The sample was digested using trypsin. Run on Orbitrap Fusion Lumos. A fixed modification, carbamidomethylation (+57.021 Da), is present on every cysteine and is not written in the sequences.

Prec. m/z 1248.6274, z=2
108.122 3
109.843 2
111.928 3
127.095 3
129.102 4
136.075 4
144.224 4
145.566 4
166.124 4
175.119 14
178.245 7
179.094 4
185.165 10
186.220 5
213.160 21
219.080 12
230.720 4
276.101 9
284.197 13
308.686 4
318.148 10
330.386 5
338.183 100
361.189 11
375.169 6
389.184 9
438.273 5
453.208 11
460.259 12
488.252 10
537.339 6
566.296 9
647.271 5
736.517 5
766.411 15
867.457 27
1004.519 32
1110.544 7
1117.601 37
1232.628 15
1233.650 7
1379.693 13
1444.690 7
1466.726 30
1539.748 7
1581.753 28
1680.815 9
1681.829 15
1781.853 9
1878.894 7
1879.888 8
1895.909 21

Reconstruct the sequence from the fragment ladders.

Neutral mass 2495.240 Da (precursor m/z 1248.6274, 2+).

We read the y series from the C-terminus, starting from water plus a proton (19.018):
y1 175.119: +156.101 = R
y2 338.183: +163.064 = Y
y3 453.208: +115.025 = D
y4 566.296: +113.088 = L/I
y6 766.411: +200.115 = a gap (could be L/I + S, or T + V, in either order)
y7 867.457: +101.046 = T
y8 1004.519: +137.062 = H
y9 1117.601: +113.082 = L/I
y10 1232.628: +115.027 = D
y11 1379.693: +147.065 = F
y12 1466.726: +87.033 = S
y13 1581.753: +115.027 = D
y14 1680.815: +99.062 = V
y15 1781.853: +101.038 = T
y16 1895.909: +114.056 = N
The whole peptide (MH+) lies 600.34 above the last y ion, matching an unassigned stretch

b series, N-terminal residue first, counted from a proton (1.007):
b2 213.160: +212.153 = a gap (could be L/I + V, in either order)
b3 284.197: +71.037 = A
b5 488.252: +204.055 = a gap (could be G + M(+15.99), in either order)

b 488.252 plus y 1895.909 differs from the neutral mass plus two protons by 113.09 = L/I

Result: [212.153]A[204.055]LNTVDSFDLHT[200.115]LDYR, incomplete where a mass is shown. I and L are not distinguished.

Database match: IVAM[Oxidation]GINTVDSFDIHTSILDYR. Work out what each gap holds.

212.153: IV, 212.152 by calculation
204.055: M[Oxidation]G, 204.057 by calculation
200.115: SI, 200.116 by calculation
Peptide mass: 2495.237 Da (calculated).

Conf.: confident
What each peak is: 338.183 is y2, 1117.601 is y9, 1004.519 is y8, 1466.726 is y12, 1581.753 is y13, 867.457 is y7, 213.160 is b2, 1895.909 is y16, 766.411 is y6, 1232.628 is y10, 1681.829 is y14 iso1, 175.119 is y1, 284.197 is b3, 1379.693 is y11, 460.259 is a5, 219.080 is int. AM[Oxidation], 453.208 is y3, 185.165 is a2, 318.148 is int. VAM[Oxidation], 488.252 is b5, 566.296 is y4, 389.184 is int. AM[Oxidation]GI, 1680.815 is y14, 276.101 is int. AM[Oxidation]G, 1781.853 is y15, 1879.888 is y16-NH3 iso1, 1878.894 is y16-NH3, 375.169 is int. VAM[Oxidation]G, 537.339 is b6-CH4SO, 136.075 is imm. Y